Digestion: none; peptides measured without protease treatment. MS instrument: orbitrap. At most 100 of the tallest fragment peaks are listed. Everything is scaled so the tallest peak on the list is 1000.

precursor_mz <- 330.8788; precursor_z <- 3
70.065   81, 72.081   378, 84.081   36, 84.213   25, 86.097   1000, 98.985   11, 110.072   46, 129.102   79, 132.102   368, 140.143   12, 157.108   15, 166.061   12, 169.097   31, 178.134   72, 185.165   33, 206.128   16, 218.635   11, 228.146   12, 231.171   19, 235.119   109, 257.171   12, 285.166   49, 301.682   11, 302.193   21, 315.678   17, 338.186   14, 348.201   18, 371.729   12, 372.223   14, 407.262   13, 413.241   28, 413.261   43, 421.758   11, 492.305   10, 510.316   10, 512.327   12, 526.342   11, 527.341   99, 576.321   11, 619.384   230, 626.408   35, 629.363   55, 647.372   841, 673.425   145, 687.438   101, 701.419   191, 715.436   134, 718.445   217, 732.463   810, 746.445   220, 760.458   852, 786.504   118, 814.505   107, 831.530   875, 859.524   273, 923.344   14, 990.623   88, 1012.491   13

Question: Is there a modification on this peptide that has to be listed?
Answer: No, nothing to report.

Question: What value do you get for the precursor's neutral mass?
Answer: It comes to 989.615 Da, via (m/z − 1.00728) × 3.

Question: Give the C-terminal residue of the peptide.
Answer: Leucine or isoleucine, written L/I.

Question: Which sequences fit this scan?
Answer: RAGKPHLVL, probability 0.99

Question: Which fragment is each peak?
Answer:
* 132.10 = y1 +L
* 231.17 = y2 +V
* 228.15 = b2 +RA
* 285.17 = b3 +G
* 413.26 = b4 +K
* 510.32 = b5 +P
* 647.37 = b6 +H
* 760.46 = b7 +L
* 859.52 = b8 +V
* 746.45 = y7-NH3
* 492.31 = b5-H2O
* 629.36 = b6-H2O
* 315.68 = b6-NH3++
* 371.73 = b7-H2O++
* 372.22 = b7-NH3++
* 421.76 = b8-NH3++
* 257.17 = a3
* 732.46 = a7
* 831.53 = a8
* 990.62 = precursor
* 235.12 = internal PH
* 348.20 = internal PHL
* 70.07 = P immonium
* 72.08 = V immonium
* 84.08 = K-NH3 immonium
* 86.10 = L/I immonium
* 110.07 = H immonium

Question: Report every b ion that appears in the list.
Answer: b2, b3, b4, b5, b6, b7 and b8.

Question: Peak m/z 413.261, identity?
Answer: Peak at m/z 413.261, assigned b4: the first 4 residues (RAGK), charge 1+.

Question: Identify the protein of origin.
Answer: Plastin-3 (PLS3, P13797), residues 220 to 228.

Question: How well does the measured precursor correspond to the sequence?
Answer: Compared with the calculated m/z (330.8784), the error amounts to +1.1 ppm.